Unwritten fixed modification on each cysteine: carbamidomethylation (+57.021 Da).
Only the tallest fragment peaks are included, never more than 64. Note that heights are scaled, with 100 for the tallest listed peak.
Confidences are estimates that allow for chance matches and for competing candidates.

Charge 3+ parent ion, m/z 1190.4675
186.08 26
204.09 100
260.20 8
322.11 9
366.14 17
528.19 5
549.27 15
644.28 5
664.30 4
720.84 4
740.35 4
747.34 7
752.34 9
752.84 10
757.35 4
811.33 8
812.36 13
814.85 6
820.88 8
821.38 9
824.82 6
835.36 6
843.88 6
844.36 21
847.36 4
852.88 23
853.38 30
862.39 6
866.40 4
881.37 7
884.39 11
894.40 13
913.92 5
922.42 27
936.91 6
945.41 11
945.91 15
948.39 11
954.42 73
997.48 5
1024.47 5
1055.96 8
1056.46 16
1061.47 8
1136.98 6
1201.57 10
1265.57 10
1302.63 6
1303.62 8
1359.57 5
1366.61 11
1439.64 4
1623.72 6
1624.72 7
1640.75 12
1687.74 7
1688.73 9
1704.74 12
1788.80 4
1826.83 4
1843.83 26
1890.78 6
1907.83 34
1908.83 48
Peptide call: SN[Glycan:HexNAc2Hex9]HTGFLHM[Oxidation]DCEIK (90%)
Precursor mass error: +1.9 ppm; Share of listed intensity explained: 65%; Cleavages seen: 9 of 13; From protein: Inactive rhomboid protein 2 (RHBDF2, Q6PJF5); Location: 583-596; Taxon: Homo sapiens; Observed mass: 3568.381 Da; Order not fixed by the main ion series: S1-N2, G5-F6, C11-E12, I13-K14
Labelled peaks: 186.08 (oxonium HexNAc-H2O), 204.09 (oxonium HexNAc), 260.20 (y2), 322.11 (b3-17), 366.14 (oxonium HexHexNAc), 528.19 (oxonium Hex2HexNAc), 549.27 (y4), 644.28 (b6), 664.30 (y5), 747.34 (y6-64), 752.34 (y12(2+)), 752.84 (y12(2+)+i), 811.33 (y6), 852.88 (Y0(2+)), 853.38 (Y0(2+)+i), 884.39 (y7-64), 948.39 (y7), 954.42 (Y1(2+)), 997.48 (y8-64), 1055.96 (Y2(2+)), 1056.46 (Y2(2+)+i), 1061.47 (y8), 1136.98 (Y3(2+)), 1201.57 (y10-64), 1265.57 (y10), 1366.61 (y11), 1704.74 (Y0), 1907.83 (Y1), 1908.83 (Y1+i)

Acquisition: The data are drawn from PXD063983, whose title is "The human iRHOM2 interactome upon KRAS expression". The analysed material came from Homo sapiens. Sample conditions: material: cells (anti-HA immunoprecipitate); genotype: HA-iRhom2 wild type; treatment: GFP control; medium: DMEM high glucose with 10% FBS; extract: anti-HA pull-down, on-bead tryptic digest. The enzyme used for digestion was trypsin. These are HCD spectra acquired on Q Exactive.